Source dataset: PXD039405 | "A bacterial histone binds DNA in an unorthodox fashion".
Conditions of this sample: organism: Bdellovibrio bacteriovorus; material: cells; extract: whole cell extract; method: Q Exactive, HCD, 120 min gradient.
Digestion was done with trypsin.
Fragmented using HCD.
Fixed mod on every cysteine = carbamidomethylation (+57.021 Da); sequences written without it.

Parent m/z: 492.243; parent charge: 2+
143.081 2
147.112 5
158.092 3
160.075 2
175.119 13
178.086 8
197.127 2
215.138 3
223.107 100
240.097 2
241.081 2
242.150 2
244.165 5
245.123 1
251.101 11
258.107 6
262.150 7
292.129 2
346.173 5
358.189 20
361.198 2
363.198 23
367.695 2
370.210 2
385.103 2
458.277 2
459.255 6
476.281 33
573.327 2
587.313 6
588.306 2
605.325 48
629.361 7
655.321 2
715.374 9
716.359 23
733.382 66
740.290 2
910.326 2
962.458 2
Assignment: SYQELTSR (0.99)
PTMs: none
Molecular formula: C41H66N12O16
Theoretical neutral mass: 982.4720 Da
Share of listed intensity explained: 88%
Backbone bonds with an ion: 6 of 7
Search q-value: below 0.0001
Species: Bdellovibrio bacteriovorus
Precursor neutral mass: 982.471 Da
Annotated peaks:
- 158.09: y1-NH3
- 175.12: y1
- 197.13: internal LT-H2O
- 215.14: internal LT
- 223.11: a2
- 240.10: internal QE-H2O
- 245.12: y2-NH3
- 251.10: b2
- 258.11: internal QE
- 262.15: y2
- 292.13: internal YQ
- 346.17: y3-NH3
- 358.19: y6-H2O++
- 363.20: y3
- 459.26: y4-NH3
- 476.28: y4
- 587.31: y5-H2O
- 605.33: y5
- 715.37: y6-H2O
- 716.36: y6-NH3
- 733.38: y6